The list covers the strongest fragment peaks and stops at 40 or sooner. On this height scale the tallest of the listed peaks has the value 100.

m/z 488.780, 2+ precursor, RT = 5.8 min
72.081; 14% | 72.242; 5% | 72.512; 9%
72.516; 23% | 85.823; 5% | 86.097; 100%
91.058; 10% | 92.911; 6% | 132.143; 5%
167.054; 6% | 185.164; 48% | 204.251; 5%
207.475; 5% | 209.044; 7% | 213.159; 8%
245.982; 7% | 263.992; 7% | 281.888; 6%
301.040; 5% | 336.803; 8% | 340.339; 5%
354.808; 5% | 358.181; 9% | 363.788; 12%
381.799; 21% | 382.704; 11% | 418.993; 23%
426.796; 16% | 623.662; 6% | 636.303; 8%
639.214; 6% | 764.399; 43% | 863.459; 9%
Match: IVSNRPYK (85%)
Intensity explained: 52%
Bonds covered: 2 of 7
From protein: Uncharacterized protein (NITMOv2_0954, A0A0K2G8V4)
Order not shown by the fragments: S3-K8
Ions assigned: 86.10 imm(L/I), 185.16 a2, 764.40 y6, 72.08 imm(V), 382.70 y6++, 863.46 y7, 358.18 internal SNR, 213.16 b2

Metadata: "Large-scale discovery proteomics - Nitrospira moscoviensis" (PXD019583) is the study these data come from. Organism of origin: Nitrospira moscoviensis. Conditions of this sample: run type: fraction series; strain: M-1; genome: NZ_CP011801.1; material: cells; medium: NOB mineral salts medium with nitrite; setting: membrane bioreactor, steady state; extract: soluble protein fraction, high pH reversed-phase fractionated; fraction: high pH fraction 6. Proteolytic enzyme: trypsin. Instrument of acquisition: Q Exactive.